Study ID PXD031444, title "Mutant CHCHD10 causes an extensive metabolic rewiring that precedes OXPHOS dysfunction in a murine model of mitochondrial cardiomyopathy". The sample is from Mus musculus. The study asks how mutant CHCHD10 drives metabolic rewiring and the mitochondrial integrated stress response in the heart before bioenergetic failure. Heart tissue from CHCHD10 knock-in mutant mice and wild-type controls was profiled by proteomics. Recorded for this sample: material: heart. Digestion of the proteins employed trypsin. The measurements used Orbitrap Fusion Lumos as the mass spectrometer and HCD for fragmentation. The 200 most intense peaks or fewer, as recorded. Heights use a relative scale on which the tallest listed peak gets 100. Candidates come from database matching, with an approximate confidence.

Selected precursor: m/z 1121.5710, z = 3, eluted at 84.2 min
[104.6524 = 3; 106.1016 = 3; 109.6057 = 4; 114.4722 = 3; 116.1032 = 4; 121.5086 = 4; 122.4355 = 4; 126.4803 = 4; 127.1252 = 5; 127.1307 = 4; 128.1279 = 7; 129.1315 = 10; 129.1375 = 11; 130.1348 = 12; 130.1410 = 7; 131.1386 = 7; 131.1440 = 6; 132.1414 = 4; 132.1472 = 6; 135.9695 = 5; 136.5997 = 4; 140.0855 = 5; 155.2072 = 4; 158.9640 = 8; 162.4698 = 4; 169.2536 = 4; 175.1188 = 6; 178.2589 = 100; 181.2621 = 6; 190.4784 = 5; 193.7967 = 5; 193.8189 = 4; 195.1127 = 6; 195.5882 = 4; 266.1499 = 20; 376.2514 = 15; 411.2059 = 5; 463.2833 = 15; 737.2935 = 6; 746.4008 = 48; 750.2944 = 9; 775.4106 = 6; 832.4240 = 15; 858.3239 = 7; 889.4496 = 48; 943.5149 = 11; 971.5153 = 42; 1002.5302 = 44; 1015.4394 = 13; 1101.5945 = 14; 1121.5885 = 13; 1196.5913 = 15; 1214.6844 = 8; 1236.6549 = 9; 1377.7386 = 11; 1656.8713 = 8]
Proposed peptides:
1. (tmtpro)-ASPGEPQPPAPDTSSFDYLVIGGGSGGLASAR	0.90
Modifications: a TMTpro tag on the N-terminus
Elemental formula: C141[13C]7H229N37[15N]2O50
Error: +4.8 ppm
Intensity explained: 62%
Backbone bonds with an ion: 13 of 31
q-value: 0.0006
Protein match: Glutathione reductase, mitochondrial (Gsr, P47791)
Residues: 28-59
Species: Mus musculus
Measured neutral mass: 3361.691 Da
Stretches of unproven order: P3-E5, P6-Q7, P8-A10, P11-D17, G24-A31
Fragment assignments: 127.13 reporter | 127.13 reporter | 128.13 reporter | 129.13 reporter | 129.14 reporter | 130.13 reporter | 130.14 reporter | 131.14 reporter | 131.14 reporter | 132.14 reporter | 132.15 reporter | 175.12 y1 | 195.11 internal PP | 266.15 internal PPA | 376.25 b1 | 463.28 b2 | 746.40 b5 | 775.41 y9 | 832.42 y10 | 889.45 y11 | 943.51 a7 | 971.52 b7 | 1002.53 y12 | 1101.59 y13 | 1196.59 y25 2+ | 1214.68 y14 | 1236.65 b10 | 1377.74 y15